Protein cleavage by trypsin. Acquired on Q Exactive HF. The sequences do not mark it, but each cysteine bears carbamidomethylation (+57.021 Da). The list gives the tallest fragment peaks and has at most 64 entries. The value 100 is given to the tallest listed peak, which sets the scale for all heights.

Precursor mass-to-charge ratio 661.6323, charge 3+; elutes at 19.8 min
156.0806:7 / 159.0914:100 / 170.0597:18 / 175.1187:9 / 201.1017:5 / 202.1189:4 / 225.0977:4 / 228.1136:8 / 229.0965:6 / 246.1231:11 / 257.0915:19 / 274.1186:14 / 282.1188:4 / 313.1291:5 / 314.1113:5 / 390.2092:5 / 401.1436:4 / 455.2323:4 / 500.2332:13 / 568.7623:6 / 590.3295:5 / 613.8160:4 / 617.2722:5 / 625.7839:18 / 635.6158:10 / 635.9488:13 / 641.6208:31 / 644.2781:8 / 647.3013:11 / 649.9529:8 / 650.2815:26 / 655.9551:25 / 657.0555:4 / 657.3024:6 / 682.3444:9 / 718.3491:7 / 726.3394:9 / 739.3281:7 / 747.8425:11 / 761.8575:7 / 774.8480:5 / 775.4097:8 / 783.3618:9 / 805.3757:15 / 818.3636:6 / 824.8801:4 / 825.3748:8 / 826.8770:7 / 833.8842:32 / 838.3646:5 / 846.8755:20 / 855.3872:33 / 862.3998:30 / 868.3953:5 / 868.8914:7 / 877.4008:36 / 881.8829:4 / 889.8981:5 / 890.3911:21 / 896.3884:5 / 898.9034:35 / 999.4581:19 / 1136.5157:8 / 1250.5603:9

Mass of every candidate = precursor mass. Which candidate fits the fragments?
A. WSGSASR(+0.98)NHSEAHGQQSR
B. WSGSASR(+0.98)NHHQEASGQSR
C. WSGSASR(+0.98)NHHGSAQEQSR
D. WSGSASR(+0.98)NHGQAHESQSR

The peptide is WSGSASR(+0.98)NHHGSAQEQSR (C). Number of matched b and y ions: 14 for A, 15 for B, 17 for C and 14 for D.

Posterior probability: 90%
Peak labels:
ion	m/z
imm. W	159.0914
y1	175.1187
a2	246.1231
b2	274.1186
HGS internal	282.1188
b3-H2O	313.1291
y3	390.2092
y9²⁺	500.2332
y10²⁺	568.7623
y11-NH3²⁺	617.2722
y11²⁺	625.7839
parent-NH3³⁺	655.9551
y6	718.3491
y13-NH3²⁺	739.3281
y13²⁺	747.8425
y14-NH3²⁺	774.8480
y14²⁺	783.3618
y7	805.3757
y15-NH3²⁺	818.3636
y15²⁺	826.8770
y16-NH3²⁺	846.8755
y16²⁺	855.3872
y8	862.3998
y17-H2O²⁺	889.8981
y17-NH3²⁺	890.3911
y17²⁺	898.9034
y9	999.4581
y10	1136.5157
y11	1250.5603